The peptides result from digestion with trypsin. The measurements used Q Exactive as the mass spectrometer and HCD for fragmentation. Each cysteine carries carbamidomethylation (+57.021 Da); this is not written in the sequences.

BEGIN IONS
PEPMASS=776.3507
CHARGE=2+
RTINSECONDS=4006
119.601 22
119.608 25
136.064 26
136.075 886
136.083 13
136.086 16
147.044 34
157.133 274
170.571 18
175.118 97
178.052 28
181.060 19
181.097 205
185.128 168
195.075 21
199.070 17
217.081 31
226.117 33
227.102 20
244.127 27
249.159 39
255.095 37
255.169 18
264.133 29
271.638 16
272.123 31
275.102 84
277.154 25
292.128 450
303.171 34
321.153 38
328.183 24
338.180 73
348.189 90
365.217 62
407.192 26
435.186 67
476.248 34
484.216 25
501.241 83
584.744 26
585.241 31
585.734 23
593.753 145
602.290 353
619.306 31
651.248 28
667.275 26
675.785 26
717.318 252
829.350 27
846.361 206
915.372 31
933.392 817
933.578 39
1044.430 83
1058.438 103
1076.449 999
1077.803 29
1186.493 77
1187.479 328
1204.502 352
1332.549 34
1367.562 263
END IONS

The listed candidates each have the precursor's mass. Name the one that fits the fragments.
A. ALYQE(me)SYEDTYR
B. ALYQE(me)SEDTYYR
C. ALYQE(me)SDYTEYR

Choice B (ALYQE(me)SEDTYYR). b and y ions matched: 11 for A, 14 for B and 11 for C.

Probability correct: 90%
Peak labels: imm. Y = 136.075, a(2)+ = 157.133, y(1)+ = 175.118, b(2)+ = 185.128, int SE-H2O = 199.070, int SE = 217.081, int QE(me)-CO = 244.127, int LY-CO = 249.159, int YQ-CO = 264.133, int QE(me) = 272.123, int LY = 277.154, int YQ = 292.128, y(2)-NH3+ = 321.153, y(2)+ = 338.180, b(3)+ = 348.189, int YQE(me) = 435.186, b(4)+ = 476.248, y(3)-NH3+ = 484.216, y(3)+ = 501.241, y(9)-H2O++ = 593.753, y(4)+ = 602.290, b(5)+ = 619.306, y(5)+ = 717.318, y(6)+ = 846.361, y(7)-H2O+ = 915.372, y(7)+ = 933.392, y(8)-H2O+ = 1058.438, y(8)+ = 1076.449, y(9)-H2O+ = 1186.493, y(9)-NH3+ = 1187.479, y(9)+ = 1204.502, y(10)+ = 1367.562